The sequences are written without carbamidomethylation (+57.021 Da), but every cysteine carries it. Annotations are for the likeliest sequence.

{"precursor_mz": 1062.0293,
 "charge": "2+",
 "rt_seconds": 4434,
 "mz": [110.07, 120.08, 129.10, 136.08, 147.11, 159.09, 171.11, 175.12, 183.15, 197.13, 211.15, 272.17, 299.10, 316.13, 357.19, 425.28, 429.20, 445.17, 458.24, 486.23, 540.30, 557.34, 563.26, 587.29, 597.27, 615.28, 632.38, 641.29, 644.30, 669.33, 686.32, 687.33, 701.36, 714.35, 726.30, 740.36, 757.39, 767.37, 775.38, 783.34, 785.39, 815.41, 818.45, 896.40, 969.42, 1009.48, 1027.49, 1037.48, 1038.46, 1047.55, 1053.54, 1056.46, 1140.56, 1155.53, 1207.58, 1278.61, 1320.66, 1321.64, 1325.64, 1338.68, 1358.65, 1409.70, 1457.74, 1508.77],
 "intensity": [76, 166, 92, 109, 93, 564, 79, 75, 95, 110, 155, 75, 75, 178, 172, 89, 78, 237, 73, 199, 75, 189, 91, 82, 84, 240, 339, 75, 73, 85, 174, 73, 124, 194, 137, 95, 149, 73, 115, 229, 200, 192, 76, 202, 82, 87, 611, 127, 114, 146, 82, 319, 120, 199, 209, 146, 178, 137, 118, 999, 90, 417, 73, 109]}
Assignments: {"701.36": "y_6", "815.41": "y_7", "1027.49": "y_9", "1140.56": "y_10", "1338.68": "y_12", "1409.70": "y_13", "1508.77": "y_14", "171.11": "b_2", "357.19": "b_3", "486.23": "b_4", "615.28": "b_5", "714.35": "b_6", "785.39": "b_7", "1009.48": "y_9-H2O", "1320.66": "y_12-H2O", "1321.64": "y_12-NH3", "597.27": "b_5-H2O", "767.37": "b_7-H2O", "458.24": "a_4", "757.39": "a_7", "183.15": "internal LP-CO", "211.15": "internal LP", "316.13": "internal WE", "445.17": "internal WEE", "110.07": "imm H", "120.08": "imm F", "159.09": "imm W"}
Call: GLWEEVAPTLPDNHFDGIL
Conf.: 99%
Alternatives: none in contention
Molecular formula: C98H143N23O30
Monoisotopic mass: 2122.0371 Da
Error: +3.3 ppm
Backbone bonds with an ion: 10 of 18
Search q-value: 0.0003
Protein match: Guanidinoacetate N-methyltransferase (gamt, Q71N41)
Residues: 113-131
Protein's organism: Danio rerio
Precursor neutral mass: 2122.044 Da
Specificity: one end was not made by the enzyme

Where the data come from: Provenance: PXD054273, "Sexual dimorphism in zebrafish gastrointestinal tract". Organism: Danio rerio. Recorded for this sample: material: gastrointestinal tract. Cleaved with trypsin. Fragmentation: HCD; instrument: Q Exactive HF.